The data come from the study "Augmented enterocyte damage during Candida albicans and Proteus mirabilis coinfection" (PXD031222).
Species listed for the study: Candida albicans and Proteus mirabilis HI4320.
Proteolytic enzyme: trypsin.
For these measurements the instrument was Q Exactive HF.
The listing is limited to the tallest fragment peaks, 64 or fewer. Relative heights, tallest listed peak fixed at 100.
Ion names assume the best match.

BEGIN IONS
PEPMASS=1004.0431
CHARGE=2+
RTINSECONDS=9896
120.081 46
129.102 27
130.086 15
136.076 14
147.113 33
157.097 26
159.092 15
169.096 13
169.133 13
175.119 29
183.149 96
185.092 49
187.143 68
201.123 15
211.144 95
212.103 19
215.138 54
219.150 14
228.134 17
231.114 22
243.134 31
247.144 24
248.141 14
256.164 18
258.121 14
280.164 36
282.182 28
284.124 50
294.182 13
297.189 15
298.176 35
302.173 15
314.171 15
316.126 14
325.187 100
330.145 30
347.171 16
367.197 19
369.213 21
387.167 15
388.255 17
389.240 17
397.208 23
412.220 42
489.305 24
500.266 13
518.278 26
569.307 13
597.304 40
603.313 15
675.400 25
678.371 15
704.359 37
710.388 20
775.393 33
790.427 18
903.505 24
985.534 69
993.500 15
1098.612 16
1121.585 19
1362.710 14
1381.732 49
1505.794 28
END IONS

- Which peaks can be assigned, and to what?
  y1 147.113
y3 389.240
y4 518.278
y5 704.359
y6 775.393
y8 985.534
y9 1098.612
y12 1381.732
b2 215.138
b3 302.173
y1-H2O 129.102
y1-NH3 130.086
y4-H2O 500.266
a2 187.143
int ISP-H2O 280.164
int PLA 282.182
int PAD 284.124
int ISP 298.176
int PLN 325.187
int AWE 387.167
int PADL 397.208
int SPLN 412.220
int PLAWE 597.304
int PLAWEI 710.388
Imm-W 159.092

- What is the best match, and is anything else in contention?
  TISPLNPADLPLAWEIEK - 0.99

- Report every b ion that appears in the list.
  b2 and b3.

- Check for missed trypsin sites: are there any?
  None were missed.